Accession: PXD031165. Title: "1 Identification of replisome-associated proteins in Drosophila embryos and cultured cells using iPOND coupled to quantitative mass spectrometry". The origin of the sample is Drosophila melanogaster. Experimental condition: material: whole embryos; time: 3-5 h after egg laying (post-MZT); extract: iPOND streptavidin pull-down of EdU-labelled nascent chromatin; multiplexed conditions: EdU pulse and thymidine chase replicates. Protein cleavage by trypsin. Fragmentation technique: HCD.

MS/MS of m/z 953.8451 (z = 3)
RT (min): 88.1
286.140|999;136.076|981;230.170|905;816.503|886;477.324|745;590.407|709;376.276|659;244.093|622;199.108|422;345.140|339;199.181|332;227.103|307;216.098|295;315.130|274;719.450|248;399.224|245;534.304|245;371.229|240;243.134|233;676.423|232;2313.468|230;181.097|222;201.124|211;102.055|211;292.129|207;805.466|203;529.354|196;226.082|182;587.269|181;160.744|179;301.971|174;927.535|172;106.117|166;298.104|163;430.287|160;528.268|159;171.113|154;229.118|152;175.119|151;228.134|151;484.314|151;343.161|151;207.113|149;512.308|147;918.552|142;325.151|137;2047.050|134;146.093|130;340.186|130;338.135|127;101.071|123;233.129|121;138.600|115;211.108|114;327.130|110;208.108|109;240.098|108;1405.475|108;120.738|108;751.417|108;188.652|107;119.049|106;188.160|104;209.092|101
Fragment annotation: 376.276 = y(1) | 477.324 = y(2) | 590.407 = y(3) | 719.450 = y(4) | 816.503 = y(5) | 171.113 = b(2) | 286.140 = b(3) | 399.224 = b(4) | 512.308 = b(5) | 927.535 = y(6)-NH3 | 371.229 = a(4) | 484.314 = a(5) | 315.130 = internal NEA | 325.151 = internal NEV-H2O | 327.130 = internal ETN-H2O | 340.186 = internal PEL | 343.161 = internal NEV | 345.140 = internal ETN | 101.071 = Imm-Q | 102.055 = Imm-E | 136.076 = Imm-Y | 230.170 = intact tag
Plausible peptides:
  LGDILETNEVLLNEAYQQPELTK(tmt) - 90%
Formula: C124[13C]4H208N29[15N]O43
Mass error: +0.7 ppm
Matched intensity: 53%
Taxon: Drosophila melanogaster
Order not fixed by the main ion series: L1-G2, E6-Q18